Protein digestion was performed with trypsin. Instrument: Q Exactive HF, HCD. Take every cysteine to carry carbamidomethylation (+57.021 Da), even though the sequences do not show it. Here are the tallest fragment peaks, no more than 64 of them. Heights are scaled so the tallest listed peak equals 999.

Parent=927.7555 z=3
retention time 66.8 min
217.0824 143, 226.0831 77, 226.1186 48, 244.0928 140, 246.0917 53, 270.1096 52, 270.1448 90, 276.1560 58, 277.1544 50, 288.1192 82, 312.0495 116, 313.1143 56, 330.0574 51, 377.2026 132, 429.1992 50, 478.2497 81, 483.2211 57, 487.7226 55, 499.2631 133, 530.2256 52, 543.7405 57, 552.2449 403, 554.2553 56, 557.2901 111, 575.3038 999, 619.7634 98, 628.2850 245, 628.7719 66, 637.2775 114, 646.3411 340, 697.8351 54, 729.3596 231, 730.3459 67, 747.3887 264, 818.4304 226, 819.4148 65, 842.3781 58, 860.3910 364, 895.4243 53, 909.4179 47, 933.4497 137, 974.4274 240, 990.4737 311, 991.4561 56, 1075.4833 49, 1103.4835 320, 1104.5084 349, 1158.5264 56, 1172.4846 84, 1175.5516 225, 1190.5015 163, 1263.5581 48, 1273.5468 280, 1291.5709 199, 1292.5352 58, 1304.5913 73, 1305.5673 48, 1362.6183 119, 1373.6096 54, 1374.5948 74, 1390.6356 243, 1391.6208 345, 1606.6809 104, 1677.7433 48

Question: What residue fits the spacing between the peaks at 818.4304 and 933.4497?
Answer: Peak-to-peak difference 115.0193; matches aspartate (D), residue mass 115.0269.

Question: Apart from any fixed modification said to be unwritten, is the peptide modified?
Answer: None to report.

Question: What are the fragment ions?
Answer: {"217.0824": "int. ES", "226.0831": "int. NE-H2O", "244.0928": "int. NE", "246.0917": "int. MN", "270.1096": "int. SEA-H2O", "270.1448": "int. TAP", "276.1560": "y2", "288.1192": "int. SEA", "377.2026": "y3", "429.1992": "int. PTTE", "478.2497": "y4", "487.7226": "b8^2", "499.2631": "b4", "552.2449": "b9^2", "557.2901": "y5-H2O", "575.3038": "y5", "637.2775": "b11-H2O^2", "646.3411": "y6", "729.3596": "b6", "747.3887": "y7", "818.4304": "y8", "842.3781": "b7-H2O", "860.3910": "b7", "895.4243": "y18-H2O^2", "933.4497": "y9", "974.4274": "b8", "990.4737": "y10", "1075.4833": "a9", "1103.4835": "b9", "1104.5084": "y11", "1158.5264": "y12-NH3", "1172.4846": "b10-H2O", "1175.5516": "y12", "1190.5015": "b10", "1263.5581": "a11", "1273.5468": "b11-H2O", "1291.5709": "b11", "1304.5913": "y13", "1373.6096": "b12-NH3", "1374.5948": "y14-NH3", "1390.6356": "b12", "1391.6208": "y14", "1606.6809": "b14", "1677.7433": "b15"}

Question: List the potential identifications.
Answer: RNLDETMNESTVSEANGDATAPTTEK, probability 99%

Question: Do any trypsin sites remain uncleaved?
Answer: 1 found, after R1.

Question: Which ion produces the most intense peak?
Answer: It is y5 at m/z 575.3038: the last 5 residues (PTTEK), charge 1+.

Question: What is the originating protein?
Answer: Putative H/ACA ribonucleoprotein complex subunit 2-like protein (Y48A6B.3, Q9XXD4, Caenorhabditis elegans), residues 4 to 29.